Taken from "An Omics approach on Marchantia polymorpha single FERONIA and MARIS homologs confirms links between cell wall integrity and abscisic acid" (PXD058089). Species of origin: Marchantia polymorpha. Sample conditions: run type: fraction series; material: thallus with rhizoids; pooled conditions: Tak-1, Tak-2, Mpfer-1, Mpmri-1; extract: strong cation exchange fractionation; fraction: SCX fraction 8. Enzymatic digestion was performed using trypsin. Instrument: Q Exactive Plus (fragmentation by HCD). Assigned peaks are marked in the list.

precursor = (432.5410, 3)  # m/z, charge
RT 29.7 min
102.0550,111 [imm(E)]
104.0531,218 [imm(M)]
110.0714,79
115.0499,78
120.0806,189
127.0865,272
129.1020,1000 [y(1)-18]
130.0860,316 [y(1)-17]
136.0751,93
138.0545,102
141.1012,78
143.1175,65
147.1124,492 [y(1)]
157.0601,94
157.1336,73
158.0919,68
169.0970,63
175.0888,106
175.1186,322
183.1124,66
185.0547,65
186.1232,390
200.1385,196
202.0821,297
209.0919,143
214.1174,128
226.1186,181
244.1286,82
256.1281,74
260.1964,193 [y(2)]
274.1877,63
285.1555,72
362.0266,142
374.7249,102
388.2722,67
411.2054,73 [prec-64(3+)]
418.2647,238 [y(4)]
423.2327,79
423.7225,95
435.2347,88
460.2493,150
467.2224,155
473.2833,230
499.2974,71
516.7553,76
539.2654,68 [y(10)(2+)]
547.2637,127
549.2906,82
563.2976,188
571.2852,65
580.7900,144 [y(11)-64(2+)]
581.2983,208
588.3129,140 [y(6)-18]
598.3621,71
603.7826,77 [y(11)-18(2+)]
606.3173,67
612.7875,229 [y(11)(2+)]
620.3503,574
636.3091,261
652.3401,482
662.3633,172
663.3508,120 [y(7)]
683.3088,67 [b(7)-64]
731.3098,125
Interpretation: AM[Oxidation]REEGGMSAIK
Confidence in the match: 0.55
Close rivals: AMREEGGM[Oxidation]SAIK [0.40]
Localization is not certain.
Precursor neutral mass: 1294.601 Da